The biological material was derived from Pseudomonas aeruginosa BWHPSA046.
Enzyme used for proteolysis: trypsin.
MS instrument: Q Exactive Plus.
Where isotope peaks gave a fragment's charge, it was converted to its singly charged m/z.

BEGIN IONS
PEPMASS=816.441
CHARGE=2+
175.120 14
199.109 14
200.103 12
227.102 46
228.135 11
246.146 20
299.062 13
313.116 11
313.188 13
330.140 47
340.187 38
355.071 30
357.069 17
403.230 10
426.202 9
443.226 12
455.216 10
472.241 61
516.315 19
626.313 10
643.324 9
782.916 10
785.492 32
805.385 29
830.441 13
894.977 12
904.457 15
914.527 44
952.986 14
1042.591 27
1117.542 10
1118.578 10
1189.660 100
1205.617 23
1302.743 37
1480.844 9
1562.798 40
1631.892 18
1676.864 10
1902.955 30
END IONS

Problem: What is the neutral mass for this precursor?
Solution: A neutral mass of 1630.867 Da follows from (m/z − 1.00728) × 2.

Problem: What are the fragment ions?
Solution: 175.120 -> y1, 403.230 -> y3, 516.315 -> y4, 785.492 -> y7, 914.527 -> y8, 1042.591 -> y9, 1189.660 -> y10, 1302.743 -> y11, 330.140 -> b3, 443.226 -> b4, 313.116 -> b3-NH3, 426.202 -> b4-NH3

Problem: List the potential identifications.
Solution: SNQLFQEGLVLLDR
Match confidence: 0.99

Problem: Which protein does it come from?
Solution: Heme biosynthesis protein HemY (CAZ10_00085, A0A072ZIZ5), residues 387 to 400; it is shared, with other genes numbering 4.

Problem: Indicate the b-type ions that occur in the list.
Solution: b3 and b4.

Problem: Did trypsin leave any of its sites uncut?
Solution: Missed cleavages: none.

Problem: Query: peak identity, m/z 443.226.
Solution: The peak at m/z 443.226 is the ion b4, which here means the first 4 residues (SNQL), charge 1+.